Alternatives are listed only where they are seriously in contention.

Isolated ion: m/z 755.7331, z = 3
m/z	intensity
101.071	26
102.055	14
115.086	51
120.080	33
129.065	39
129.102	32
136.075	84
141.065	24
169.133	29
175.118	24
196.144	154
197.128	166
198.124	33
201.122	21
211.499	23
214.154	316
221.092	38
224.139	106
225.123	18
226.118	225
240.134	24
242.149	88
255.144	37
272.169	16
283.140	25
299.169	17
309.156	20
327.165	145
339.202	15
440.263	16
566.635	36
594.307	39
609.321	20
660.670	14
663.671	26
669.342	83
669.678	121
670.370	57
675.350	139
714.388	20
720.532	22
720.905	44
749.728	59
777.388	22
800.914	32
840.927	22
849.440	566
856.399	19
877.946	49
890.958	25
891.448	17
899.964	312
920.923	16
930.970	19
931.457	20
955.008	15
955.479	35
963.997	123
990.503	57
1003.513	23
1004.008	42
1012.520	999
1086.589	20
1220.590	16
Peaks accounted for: a1 at 101.071; Imm-Y at 136.075; y1 at 175.118; internal PQ-CO at 198.124; a2 at 214.154; b2-H2O at 224.139; b2-NH3 at 225.123; internal PQ at 226.118; b2 at 242.149; y2-NH3 at 255.144; y2 at 272.169; internal PQT-H2O at 309.156; internal PQT at 327.165; b3 at 339.202; y4 at 440.263; y12++ at 670.370; y18+++ at 675.350; y13++ at 720.905; prec-H2O+++ at 749.728; y7 at 777.388; y14++ at 800.914; y15-NH3++ at 840.927; y15++ at 849.440; y16-H2O++ at 890.958; y16-NH3++ at 891.448; y16++ at 899.964; y17-NH3++ at 955.479; y17++ at 963.997; y18-H2O++ at 1003.513; y18-NH3++ at 1004.008; y18++ at 1012.520; y10 at 1086.589
Proposed peptides:
* QLPQTPC[Carbamidomethyl]TPRPLVSYSPAPR, very strong
PTMs: carbamidomethylation on C7 | Theoretical neutral mass: 2264.1736 Da | Precursor error: +1.7 ppm | Matched intensity: 74% | Cleavages seen: 12 of 19 | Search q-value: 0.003 | Observed mass: 2264.177 Da | Order taken from the database: Q1-L2, P9-R10, P11-V13, S14-S16, P17-A18

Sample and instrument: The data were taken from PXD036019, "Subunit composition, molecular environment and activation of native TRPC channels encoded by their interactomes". Organisms in this study: Mus musculus and Rattus norvegicus. Digested with trypsin.